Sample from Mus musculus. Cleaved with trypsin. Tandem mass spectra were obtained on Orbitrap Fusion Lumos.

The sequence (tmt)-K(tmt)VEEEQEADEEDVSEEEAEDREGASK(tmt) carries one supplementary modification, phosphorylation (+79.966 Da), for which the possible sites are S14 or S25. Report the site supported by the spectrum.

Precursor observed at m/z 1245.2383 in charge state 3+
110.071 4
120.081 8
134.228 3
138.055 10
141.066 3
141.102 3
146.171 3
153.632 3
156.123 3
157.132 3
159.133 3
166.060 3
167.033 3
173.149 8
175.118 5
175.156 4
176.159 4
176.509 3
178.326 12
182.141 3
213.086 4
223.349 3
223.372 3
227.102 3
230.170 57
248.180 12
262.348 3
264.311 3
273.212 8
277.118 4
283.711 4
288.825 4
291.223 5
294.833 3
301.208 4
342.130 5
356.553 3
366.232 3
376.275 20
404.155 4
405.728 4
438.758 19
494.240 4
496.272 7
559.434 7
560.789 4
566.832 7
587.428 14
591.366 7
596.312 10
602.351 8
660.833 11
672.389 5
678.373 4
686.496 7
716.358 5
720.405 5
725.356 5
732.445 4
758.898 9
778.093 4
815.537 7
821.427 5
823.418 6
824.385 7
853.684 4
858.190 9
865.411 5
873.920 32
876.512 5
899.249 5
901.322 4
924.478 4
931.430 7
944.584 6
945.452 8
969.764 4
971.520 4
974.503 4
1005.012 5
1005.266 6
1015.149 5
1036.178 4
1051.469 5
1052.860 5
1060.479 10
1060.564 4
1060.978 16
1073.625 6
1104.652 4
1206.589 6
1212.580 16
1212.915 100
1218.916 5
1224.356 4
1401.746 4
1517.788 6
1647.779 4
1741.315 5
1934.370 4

S14 bears the modification, and the peptide is (tmt)-K(tmt)VEEEQEADEEDVS(ph)EEEAEDREGASK(tmt). For y(6)++ at 438.758, y(7)++ at 496.272 and y(10)++ at 660.833, S14 gives a match and placement on S25 gives none.

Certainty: confident, 99%
Labelled peaks: intact tag = 230.170, y(14)-H3PO4++ = 873.920, y(1) = 376.275, y(6)++ = 438.758, y(17)-H3PO4++ iso1 = 1060.978, precursor-H3PO4+++ = 1212.580, b(1) = 587.428, y(10)++ = 660.833, y(9)++ = 596.312, y(17)-H3PO4++ = 1060.479, b(9)++ = 758.898, b(12)++ = 945.452, b(3) = 815.537, y(7)++ = 496.272, y(4) = 591.366, y(13)-H3PO4++ = 824.385, a(1) = 559.434, y(15)-H3PO4++ = 931.430, b(2) = 686.496, b(5) = 1073.625, b(10)++ = 823.418, b(4) = 944.584, y(11)++ = 725.356, y(5) = 720.405, y(6) = 876.512, y(7)-NH3 = 974.503, y(8)++ = 560.789